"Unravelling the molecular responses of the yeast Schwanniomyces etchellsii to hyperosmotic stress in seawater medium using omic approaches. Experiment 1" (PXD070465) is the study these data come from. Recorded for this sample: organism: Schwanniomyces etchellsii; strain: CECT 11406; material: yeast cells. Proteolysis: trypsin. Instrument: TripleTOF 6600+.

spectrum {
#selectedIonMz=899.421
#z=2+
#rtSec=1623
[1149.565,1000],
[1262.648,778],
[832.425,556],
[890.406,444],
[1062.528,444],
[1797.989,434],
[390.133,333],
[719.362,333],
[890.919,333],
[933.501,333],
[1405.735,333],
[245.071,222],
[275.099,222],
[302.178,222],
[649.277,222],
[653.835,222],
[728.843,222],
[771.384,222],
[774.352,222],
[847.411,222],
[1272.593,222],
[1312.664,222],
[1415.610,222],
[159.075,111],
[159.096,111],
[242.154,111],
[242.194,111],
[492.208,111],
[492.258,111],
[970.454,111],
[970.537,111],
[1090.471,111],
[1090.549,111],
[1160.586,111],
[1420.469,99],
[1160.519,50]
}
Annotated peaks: 719.362 (y6) | 832.425 (y7) | 933.501 (y8) | 1062.528 (y9) | 1149.565 (y10) | 1262.648 (y11) | 649.277 (b5) | 275.099 (b2-NH3) | 390.133 (b3-NH3) | 890.406 (precursor-H2O^2) | 890.919 (precursor-NH3^2)
Interpretation: QYDELSETLDDLQTK
Probability correct: 90%
Lower-ranked matches: n/a
Matched intensity: 53%
Bond coverage: 6 of 14
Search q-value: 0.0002
Residues whose order the peaks leave open: Q1-E4, D10-K15